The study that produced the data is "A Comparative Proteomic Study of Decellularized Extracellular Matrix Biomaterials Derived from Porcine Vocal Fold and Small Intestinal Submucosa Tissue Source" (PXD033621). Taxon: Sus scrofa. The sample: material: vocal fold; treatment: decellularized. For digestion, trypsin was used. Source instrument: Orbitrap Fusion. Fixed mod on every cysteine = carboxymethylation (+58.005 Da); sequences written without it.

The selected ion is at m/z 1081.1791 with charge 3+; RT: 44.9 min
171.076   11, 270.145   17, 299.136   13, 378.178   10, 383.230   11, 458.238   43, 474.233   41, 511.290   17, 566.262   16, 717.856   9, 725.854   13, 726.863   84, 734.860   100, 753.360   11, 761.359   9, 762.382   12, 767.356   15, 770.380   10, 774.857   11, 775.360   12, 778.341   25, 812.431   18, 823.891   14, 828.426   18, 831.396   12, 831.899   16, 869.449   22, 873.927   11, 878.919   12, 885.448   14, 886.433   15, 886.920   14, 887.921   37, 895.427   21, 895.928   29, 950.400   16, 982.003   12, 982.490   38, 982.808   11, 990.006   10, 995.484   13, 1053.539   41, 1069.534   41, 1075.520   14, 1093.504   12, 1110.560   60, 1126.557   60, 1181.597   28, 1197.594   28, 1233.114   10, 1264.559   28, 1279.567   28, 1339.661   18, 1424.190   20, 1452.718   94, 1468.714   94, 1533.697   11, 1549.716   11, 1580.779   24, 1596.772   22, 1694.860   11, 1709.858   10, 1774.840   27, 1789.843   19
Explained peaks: y4 (458.238), y8 (812.431), y9 +G (869.449), y11 +PS (1053.539), y12 +G (1110.560), y13 +A (1181.597), y15 +GT (1339.661), y16 +P[+15.9949] (1452.718), y16^2 (726.863), y17^2 +A (762.382), y18 +G (1580.779), y22^2 (982.003), b4 (299.136), b7 +PP[+15.9949]G (566.262), b12 (1093.504), b14 +GE (1279.567), b17^2 +P[+15.9949]GV (774.857), b18^2 +L (831.396), b20 +GA (1789.843), b20^2 (895.427), y16-18^2 (717.856), b5-18 (378.178), b20-17^2 (886.920), prec-17^3 (1075.520), internal P[+15.9949]G (171.076), internal P[+15.9949]GV (270.145), internal P[+15.9949]GVL (383.230), internal P[+15.9949]GVLGA (511.290), b17^2 iso1 (775.360), b18^2 iso1 (831.899), b20^2 iso1 (895.928)
Match: GPSGPP[+15.9949]GP[+15.9949]DGNKGEP[+15.9949]GVLGAP[+15.9949]GTAGPSGPSGLPGER (25%); else GPSGPP[+15.9949]GP[+15.9949]DGNKGEP[+15.9949]GVLGAPGTAGPSGPSGLP[+15.9949]GER (10%)
Too few site-determining ions to place the modification firmly.